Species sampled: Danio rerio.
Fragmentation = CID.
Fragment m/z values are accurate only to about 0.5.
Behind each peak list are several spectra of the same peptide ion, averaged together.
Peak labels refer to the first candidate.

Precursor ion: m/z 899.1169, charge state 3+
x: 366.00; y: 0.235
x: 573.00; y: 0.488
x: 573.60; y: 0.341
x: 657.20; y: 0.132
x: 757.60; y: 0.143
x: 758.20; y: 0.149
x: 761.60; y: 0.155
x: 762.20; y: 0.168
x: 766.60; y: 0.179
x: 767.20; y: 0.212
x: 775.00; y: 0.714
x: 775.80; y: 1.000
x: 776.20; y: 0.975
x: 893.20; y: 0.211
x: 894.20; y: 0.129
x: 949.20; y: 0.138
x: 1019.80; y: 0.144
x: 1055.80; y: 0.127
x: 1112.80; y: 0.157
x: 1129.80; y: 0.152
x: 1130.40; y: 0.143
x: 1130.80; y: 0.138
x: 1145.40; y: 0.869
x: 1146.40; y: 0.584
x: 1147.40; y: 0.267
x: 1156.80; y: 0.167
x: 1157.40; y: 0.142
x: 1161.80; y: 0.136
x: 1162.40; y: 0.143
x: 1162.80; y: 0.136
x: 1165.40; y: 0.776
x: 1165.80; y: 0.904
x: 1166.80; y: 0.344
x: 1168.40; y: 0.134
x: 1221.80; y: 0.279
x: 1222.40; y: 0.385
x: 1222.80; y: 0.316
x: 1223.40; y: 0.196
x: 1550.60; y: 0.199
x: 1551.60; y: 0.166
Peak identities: y3 366.00 | y6 657.20 | y8 949.20 | y10 1145.40 | y10^2+ 573.00 | y20^2+ 1055.80 | y21^2+ 1112.80 | y22^2+ 1162.40 | y22^3+ 775.00 | b16 1550.60 | b16^2+ 775.80 | b20^2+ 1019.80 | b22^2+ 1129.80 | b23^2+ 1165.80 | b24^2+ 1222.40 | b16-NH3^2+ or b16-H2O^2+ 767.20 | b23-H2O^2+ or b23-NH3^2+ 1156.80 | p-H2O^3+ 893.20 | y10 isotope 1146.40 | b16 isotope 1551.60
Suggested sequence: TTGIVLDAGDGVTHNVPVYEGYALPH
Reliability: high
Molecular formula: C121H183N31O39
Theoretical neutral mass: 2694.3289 Da
Share of listed intensity explained: 58%
Residues the ladder does not order: T1-I4, D7-V16, P17-V18, Y19-E20, G21-Y22, P25-H26